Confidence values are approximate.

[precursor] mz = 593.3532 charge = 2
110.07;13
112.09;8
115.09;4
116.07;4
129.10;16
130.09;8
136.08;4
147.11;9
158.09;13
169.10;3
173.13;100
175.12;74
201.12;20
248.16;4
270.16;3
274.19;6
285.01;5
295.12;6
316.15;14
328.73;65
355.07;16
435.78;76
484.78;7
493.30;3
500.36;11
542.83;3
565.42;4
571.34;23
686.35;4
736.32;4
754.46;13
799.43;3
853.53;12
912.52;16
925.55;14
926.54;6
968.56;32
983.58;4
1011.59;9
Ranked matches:
#1 TVDVDRIIVR (0.99)
Chemical formula: C51H92N16O16
Precursor error: +3.5 ppm
Share of listed intensity explained: 77%
Backbone bonds with an ion: 8 of 9
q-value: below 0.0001
Ion assignments:
173.13	a2
435.78	y7 2+
175.12	y1
328.73	y5 2+
968.56	y8-NH3
201.12	b2
912.52	b8
316.15	b3
754.46	y6-NH3
158.09	y1-NH3
853.53	y7-NH3
500.36	y4
1011.59	b9
112.09	imm(R-NH3)
484.78	y8-NH3 2+
274.19	y2
686.35	b6
799.43	b7
542.83	y9 2+
493.30	y8 2+

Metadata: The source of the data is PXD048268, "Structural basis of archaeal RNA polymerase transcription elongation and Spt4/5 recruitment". This sample is of Pyrococcus furiosus origin. Sample conditions: material: His-tag affinity eluate from cell lysate; genotype: His-tagged rpoD (RNA polymerase subunit D); treatment: pulldown bait: His-tagged RNA polymerase; time: 12 hours growth; medium: half-strength SME with yeast extract, peptone, pyruvate; setting: 95 °C, anaerobic. The protease here was trypsin. Spectrometer: Q Exactive HF.